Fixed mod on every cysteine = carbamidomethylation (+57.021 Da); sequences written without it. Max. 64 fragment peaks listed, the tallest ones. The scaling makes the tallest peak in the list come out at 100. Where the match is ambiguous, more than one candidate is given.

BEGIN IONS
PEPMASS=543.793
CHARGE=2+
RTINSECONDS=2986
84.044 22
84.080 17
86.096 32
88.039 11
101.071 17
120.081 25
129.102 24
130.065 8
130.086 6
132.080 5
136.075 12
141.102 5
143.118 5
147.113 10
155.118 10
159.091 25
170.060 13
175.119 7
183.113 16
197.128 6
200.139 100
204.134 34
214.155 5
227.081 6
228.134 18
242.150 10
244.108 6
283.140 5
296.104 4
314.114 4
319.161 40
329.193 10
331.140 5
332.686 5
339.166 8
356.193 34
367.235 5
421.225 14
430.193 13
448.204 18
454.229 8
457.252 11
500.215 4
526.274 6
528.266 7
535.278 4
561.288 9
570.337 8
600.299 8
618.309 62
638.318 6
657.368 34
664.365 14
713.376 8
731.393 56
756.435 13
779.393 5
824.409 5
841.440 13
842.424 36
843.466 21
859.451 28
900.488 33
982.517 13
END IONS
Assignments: y1+ at 147.11, y2+ at 204.13, y3+ at 319.16, y4+ at 448.20, y5+ at 561.29, y6+ at 618.31, y7+ at 731.39, y8+ at 859.45, b2+ at 228.13, b3+ at 356.19, y1-H2O+ at 129.10, y1-NH3+ at 130.09, y4-H2O+ at 430.19, y6-H2O+ at 600.30, y7-H2O+ at 713.38, y8-H2O+ at 841.44, y8-NH3+ at 842.42, y8-H2O++ at 421.23, b3-NH3+ at 339.17, a2+ at 200.14, p-NH3++ at 535.28, internal-LQ-CO at 214.16, internal-LQ at 242.15, E-H2O immonium at 84.04, K-NH3 immonium at 84.08, L/I immonium at 86.10, Q immonium at 101.07
Peptide call: NLQLGLEN(+0.98)GK (99%)
PTMs: deamidation on N8; Theoretical neutral mass: 1085.5717 Da; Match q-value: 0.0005; Source protein: Thylakoid lumenal 17.9 kDa protein, chloroplastic (KIW84_051717, A0A9D5AB14); Location: 75-84; Species: Pisum sativum; Order not fixed by the main ion series: N1-L2

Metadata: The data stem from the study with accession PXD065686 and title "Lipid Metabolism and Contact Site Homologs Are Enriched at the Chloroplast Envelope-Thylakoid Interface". The biological material was derived from Lathyrus oleraceus. Recorded for this sample: material: chloroplast membrane fraction; extract: sucrose gradient membrane fraction, in-gel tryptic digest. The digest was prepared with trypsin. MS/MS acquired on Orbitrap Eclipse.